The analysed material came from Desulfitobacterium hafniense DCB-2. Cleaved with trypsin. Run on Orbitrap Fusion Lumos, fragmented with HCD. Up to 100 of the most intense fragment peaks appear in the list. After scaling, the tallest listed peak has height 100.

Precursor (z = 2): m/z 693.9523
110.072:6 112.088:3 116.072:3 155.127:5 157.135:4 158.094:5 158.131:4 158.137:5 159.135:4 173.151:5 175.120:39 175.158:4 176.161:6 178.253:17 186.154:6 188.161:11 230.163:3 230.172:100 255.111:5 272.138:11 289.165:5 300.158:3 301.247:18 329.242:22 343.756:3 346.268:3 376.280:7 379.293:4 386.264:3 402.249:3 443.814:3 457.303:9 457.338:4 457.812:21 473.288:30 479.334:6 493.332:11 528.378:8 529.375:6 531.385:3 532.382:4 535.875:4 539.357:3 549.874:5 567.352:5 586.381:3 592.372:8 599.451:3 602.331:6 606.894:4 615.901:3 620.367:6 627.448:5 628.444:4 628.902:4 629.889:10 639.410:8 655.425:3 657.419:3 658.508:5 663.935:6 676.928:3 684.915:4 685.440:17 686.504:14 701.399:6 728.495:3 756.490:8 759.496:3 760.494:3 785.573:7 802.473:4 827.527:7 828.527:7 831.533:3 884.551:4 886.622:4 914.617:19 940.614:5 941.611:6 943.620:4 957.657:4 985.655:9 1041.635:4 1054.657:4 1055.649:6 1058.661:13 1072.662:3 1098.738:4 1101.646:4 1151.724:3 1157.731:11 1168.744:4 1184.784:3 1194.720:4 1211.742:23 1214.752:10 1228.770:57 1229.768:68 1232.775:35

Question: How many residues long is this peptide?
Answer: A total of 8 residues.

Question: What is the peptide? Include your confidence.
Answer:
  (+229.16)-VK(+229.16)VEALNR (confidence 0.99)

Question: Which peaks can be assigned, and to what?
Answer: {"230.172": "intact tag", "175.120": "y1", "473.288": "y4", "329.242": "b1", "457.812": "b4++", "914.617": "b4", "301.247": "a1", "685.440": "parent-NH3++", "686.504": "b2", "1058.661": "y7", "272.138": "y2-NH3", "493.332": "b5++", "985.655": "b5", "785.573": "b3", "701.399": "y6", "602.331": "y5", "289.165": "y2", "658.508": "a2", "549.874": "b6++", "158.094": "y1-NH3", "886.622": "a4", "606.894": "b7++", "1098.738": "b6", "1041.635": "y7-NH3", "957.657": "a5", "300.158": "int VEA", "586.381": "int K(+229.16)VE", "112.088": "imm(R-NH3)", "657.419": "int K(+229.16)VEA", "402.249": "y3"}

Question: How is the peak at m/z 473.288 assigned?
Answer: What appears at m/z 473.288 is y4, namely the last 4 residues (ALNR), charge 1+.

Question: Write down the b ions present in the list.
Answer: b1, b2, b3, b4, b5, b6 and b7.

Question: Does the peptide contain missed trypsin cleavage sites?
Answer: The count is 1, after K2.